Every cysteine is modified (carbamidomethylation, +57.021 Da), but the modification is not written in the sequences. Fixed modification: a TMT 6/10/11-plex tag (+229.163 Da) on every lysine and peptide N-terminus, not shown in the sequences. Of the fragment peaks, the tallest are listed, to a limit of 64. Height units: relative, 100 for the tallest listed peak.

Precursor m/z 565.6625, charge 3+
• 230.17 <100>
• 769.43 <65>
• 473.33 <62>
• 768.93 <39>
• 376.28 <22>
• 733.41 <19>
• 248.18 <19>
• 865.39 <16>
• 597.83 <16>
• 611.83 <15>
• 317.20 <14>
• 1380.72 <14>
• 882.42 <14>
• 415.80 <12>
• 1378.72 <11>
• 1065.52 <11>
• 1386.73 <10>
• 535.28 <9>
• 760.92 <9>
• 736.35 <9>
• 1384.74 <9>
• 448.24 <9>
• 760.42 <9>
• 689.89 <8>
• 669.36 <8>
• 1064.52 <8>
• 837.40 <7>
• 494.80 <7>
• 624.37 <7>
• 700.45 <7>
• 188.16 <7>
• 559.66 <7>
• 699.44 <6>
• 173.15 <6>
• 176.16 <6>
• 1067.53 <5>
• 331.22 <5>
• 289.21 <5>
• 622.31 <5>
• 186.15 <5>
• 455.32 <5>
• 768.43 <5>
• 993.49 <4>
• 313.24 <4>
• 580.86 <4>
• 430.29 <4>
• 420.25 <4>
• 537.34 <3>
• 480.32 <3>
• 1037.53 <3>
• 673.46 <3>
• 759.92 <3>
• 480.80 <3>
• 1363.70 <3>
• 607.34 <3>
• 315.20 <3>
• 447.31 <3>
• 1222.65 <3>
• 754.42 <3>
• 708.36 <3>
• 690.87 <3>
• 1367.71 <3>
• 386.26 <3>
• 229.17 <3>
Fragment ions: 230.17 intact tag; 289.21 a1; 317.20 b1; 376.28 y1; 415.80 y3²⁺; 420.25 a2; 448.24 b2; 455.32 y2-H2O; 473.33 y2; 480.32 y4²⁺; 535.28 b3; 537.34 y5²⁺; 559.66 p-H2O³⁺; 580.86 y6²⁺; 611.83 b7²⁺; 622.31 b4; 624.37 y7²⁺; 689.89 y8²⁺; 708.36 a5; 736.35 b5; 837.40 a6; 865.39 b6; 1222.65 b7
Proposed peptide: SMSSNEKPK (prob. 0.99)
Modifications: only the fixed ones | Molecular formula: C64[13C]12H130N15[15N]3O22S | Mass error: +0.9 ppm | Matched intensity: 47% | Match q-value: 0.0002 | Protein: Protein ERGIC-53 (Lman1, Q62902) | Protein positions: 464-472 | Precursor neutral mass: 1693.966 Da

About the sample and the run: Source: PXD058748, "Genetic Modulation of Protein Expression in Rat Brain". Sample from Rattus norvegicus. The sample: material: whole brain. Proteolysis was carried out with trypsin. MS/MS on Orbitrap Fusion, fragmentation by HCD.